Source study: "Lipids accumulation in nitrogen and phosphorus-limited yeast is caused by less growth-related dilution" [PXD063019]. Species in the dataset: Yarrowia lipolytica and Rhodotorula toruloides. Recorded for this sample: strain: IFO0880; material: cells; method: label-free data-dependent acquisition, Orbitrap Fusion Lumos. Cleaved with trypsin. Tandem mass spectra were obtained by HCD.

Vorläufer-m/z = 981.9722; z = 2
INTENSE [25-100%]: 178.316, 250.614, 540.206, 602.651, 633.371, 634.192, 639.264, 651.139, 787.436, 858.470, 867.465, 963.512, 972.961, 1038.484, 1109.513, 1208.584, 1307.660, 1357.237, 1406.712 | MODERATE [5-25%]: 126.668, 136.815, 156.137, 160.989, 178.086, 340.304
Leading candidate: QNGGEAVVVAGDVTADDFAK - good
Molecular formula: C83H131N23O32
Matched intensity: 49%
Bond coverage: 5 of 19
Neutral mass: 1961.930 Da
Order not fixed by the main ion series: Q1-A6, G11-K20
Peak identities: 1038.484 y10, 1109.513 y11, 1208.584 y12, 1307.660 y13, 1406.712 y14, 540.206 b6-17, 639.264 b7-17, 972.961 precursor-18^2